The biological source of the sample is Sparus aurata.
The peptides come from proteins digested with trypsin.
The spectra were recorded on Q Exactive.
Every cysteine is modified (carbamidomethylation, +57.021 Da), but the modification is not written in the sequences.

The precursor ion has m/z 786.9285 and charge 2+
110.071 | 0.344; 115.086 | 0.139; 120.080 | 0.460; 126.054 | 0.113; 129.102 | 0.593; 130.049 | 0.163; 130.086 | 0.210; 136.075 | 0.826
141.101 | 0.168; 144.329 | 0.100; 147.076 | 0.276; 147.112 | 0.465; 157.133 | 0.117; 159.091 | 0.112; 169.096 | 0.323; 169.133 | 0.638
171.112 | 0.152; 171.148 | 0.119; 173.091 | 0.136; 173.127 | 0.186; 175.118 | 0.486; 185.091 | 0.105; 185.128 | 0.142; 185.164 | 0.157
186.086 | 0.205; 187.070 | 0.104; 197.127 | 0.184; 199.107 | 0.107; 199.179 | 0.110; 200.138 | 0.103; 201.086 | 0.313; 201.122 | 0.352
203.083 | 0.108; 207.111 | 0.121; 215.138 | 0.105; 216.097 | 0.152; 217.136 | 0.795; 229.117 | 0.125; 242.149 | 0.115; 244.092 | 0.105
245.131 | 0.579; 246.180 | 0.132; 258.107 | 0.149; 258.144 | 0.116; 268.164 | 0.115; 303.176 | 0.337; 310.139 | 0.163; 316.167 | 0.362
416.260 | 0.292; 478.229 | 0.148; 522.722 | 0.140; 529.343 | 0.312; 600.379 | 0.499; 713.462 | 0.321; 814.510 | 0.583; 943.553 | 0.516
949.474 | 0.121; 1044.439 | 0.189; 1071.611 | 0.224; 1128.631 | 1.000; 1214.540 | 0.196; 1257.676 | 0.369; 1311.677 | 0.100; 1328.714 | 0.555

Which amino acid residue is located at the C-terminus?
Arginine, R.

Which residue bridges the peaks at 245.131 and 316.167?
gap=71.036; residue=alanine (A); residue mass=71.037

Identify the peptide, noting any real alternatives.
LMAEGQETLALIQR
How sure: 90%

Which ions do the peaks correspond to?
175.118: y1; 303.176: y2; 416.260: y3; 529.343: y4; 600.379: y5; 713.462: y6; 814.510: y7; 943.553: y8; 1071.611: y9; 1128.631: y10; 1257.676: y11; 1328.714: y12; 245.131: b2; 316.167: b3; 1311.677: y12-17; 217.136: a2; 157.133: internal-LA-28; 173.091: internal-AE-28; 185.128: internal-LA; 186.086: internal-GQ; 187.070: internal-EG; 197.127: internal-TL-18; 201.086: internal-AE; 203.083: internal-MA; 215.138: internal-TL; 242.149: internal-IQ; 258.107: internal-QE

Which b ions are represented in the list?
b2 and b3.

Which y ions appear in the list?
y1, y2, y3, y4, y5, y6, y7, y8, y9, y10, y11 and y12.

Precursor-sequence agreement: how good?
The theoretical value, m/z 786.9243, yields a relative error of +5.3 ppm.

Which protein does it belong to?
Complex 1 LYR protein domain-containing protein (lyrm4, A0A671WQ45), residues 55 to 68.